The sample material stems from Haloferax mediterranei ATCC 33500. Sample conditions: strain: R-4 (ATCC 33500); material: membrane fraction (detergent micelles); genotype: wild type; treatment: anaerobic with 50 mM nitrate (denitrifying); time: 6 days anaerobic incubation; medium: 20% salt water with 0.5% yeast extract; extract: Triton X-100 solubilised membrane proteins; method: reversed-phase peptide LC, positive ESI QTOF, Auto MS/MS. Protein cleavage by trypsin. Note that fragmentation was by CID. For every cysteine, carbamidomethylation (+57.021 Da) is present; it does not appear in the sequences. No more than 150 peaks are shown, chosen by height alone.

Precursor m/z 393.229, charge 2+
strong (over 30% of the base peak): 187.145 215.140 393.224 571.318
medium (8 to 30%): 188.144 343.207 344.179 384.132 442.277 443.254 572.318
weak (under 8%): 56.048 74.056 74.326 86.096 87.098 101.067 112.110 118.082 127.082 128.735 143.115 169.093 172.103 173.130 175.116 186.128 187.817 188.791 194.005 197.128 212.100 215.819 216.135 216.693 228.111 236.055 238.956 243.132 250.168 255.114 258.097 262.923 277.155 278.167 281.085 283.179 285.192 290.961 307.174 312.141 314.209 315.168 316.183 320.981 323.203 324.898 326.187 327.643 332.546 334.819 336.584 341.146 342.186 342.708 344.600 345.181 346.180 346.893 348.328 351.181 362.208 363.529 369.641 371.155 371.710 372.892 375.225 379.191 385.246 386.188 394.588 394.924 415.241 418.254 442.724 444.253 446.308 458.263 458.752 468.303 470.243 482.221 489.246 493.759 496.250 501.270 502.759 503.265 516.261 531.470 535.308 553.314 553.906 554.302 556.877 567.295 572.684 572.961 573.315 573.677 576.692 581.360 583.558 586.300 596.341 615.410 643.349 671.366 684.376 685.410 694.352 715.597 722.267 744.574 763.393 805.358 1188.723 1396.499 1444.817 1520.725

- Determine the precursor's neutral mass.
  784.443 Da [(m/z − 1.00728) × 2].

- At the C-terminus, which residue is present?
  Arginine (R).

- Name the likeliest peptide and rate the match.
  1) TLEVPAR (confidence 0.98)

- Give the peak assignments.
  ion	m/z
imm. L/I	86.096
imm. L/I+i	87.098
y(1)	175.116
a(2)	187.145
b(2)-H2O	197.128
b(2)	215.140
int(LE)	243.132
y(5)-H2O(2+)	277.155
a(3)	316.183
y(3)-NH3	326.187
y(6)(2+)	342.708
y(3)	343.207
b(3)	344.179
b(3)+i	345.181
y(4)	442.277
b(4)	443.254
y(5)-H2O	553.314
y(5)-NH3	554.302
y(5)	571.318
y(5)+i	572.318

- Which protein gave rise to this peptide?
  Small ribosomal subunit protein uS10 (rps10P, I3R1H4), residues 44 to 50.

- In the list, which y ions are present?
  y1, y3, y4, y5 and y6.

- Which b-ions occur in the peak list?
  b2, b3 and b4.

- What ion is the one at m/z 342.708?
  Ion: y(6)(2+). m/z: 342.708. Corresponds to the last 6 residues (LEVPAR), charge 2+.